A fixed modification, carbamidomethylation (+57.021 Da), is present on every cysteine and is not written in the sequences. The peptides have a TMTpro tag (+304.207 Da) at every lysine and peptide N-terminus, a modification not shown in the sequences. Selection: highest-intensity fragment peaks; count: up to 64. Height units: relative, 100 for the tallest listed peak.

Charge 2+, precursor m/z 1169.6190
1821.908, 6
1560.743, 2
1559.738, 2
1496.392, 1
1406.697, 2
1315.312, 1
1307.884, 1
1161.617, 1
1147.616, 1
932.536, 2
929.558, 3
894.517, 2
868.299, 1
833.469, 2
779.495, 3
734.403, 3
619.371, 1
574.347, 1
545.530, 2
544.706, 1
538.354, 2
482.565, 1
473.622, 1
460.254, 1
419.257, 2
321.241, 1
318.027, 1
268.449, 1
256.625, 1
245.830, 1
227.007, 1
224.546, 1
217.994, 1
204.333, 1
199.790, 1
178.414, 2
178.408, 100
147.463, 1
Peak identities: 734.40 (b4), 779.50 (y5), 419.26 (b1), 894.52 (y6), 932.54 (b6), 1560.74 (b11 M+1), 538.35 (y2), 1406.70 (y10), 833.47 (b5), 1559.74 (b11), 619.37 (b3), 1147.62 (b8)
Best candidate: NVTDVVNTCHDAGISK, 90%
PTMs: only the fixed ones
Share of listed intensity explained: 15%
Bonds covered: 9 of 15
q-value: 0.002
Measured neutral mass: 2337.223 Da

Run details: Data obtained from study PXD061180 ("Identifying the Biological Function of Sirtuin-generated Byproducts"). The origin of the sample is Homo sapiens. The sample: strain: HCT116; material: cell lysate; extract: soluble fraction after 48-58 °C heat gradient; multiplexed treatments: water control, O-acetyl-ADP-ribose, ADP-ribose, nicotinamide, NAD, AMP (1 mM each). Proteins were subjected to digestion with trypsin. Tandem mass spectra were obtained on Orbitrap Fusion Lumos by means of HCD fragmentation.